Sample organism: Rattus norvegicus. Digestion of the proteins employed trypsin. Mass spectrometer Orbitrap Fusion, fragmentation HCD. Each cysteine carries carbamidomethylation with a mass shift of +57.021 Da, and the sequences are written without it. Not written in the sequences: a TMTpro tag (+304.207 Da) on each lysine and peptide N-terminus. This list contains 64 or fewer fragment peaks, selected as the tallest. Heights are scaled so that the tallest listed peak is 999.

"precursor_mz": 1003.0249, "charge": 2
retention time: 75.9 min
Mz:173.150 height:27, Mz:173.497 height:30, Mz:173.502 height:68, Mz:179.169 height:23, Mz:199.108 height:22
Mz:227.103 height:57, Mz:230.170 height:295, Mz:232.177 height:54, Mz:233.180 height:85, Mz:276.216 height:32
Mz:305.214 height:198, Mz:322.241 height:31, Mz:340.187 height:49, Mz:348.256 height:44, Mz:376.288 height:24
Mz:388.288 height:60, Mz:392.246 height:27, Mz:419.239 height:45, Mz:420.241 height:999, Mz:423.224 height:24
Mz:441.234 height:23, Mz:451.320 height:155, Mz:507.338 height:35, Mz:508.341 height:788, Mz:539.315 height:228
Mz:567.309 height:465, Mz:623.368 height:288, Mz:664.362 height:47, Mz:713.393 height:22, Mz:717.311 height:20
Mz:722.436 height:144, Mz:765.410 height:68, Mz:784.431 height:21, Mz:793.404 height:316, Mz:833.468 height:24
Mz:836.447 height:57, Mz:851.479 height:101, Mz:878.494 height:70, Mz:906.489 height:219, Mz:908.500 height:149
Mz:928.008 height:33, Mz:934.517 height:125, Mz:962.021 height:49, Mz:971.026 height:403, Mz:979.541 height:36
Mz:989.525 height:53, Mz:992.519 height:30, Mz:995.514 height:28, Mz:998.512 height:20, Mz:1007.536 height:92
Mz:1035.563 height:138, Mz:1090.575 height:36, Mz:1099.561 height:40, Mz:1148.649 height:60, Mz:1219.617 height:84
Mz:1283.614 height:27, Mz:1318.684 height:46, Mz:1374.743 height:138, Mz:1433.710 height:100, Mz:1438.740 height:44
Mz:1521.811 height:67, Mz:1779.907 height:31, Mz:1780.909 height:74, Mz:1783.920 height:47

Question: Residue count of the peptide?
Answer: Length: 12 residues.

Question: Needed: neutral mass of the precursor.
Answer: 2004.035 Da, from (m/z − 1.00728) × 2.

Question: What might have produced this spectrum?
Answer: DFPELTM(ox)EVDGK
Est. probability: 0.99

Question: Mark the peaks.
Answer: 451.320 -> y1, 508.341 -> y2, 623.368 -> y3, 722.436 -> y4, 851.479 -> y5, 998.512 -> y6, 1099.561 -> y7, 1438.740 -> y10, 420.241 -> b1, 567.309 -> b2, 664.362 -> b3, 793.404 -> b4, 906.489 -> b5, 1007.536 -> b6, 1283.614 -> b8, 833.468 -> y5-H2O, 934.517 -> y6-CH4SO, 1035.563 -> y7-CH4SO, 1148.649 -> y8-CH4SO, 1374.743 -> y10-CH4SO, 1521.811 -> y11-CH4SO, 989.525 -> b6-H2O, 1090.575 -> b7-CH4SO, 1219.617 -> b8-CH4SO, 1318.684 -> b9-CH4SO, 1433.710 -> b10-CH4SO, 392.246 -> a1, 539.315 -> a2, 765.410 -> a4, 878.494 -> a5, 979.541 -> a6, 971.026 -> p-CH4SO++, 199.108 -> PE-CO internal, 227.103 -> PE internal, 340.187 -> PEL internal, 441.234 -> PELT internal, 717.311 -> PELTM(ox)E internal, 305.214 -> intact tag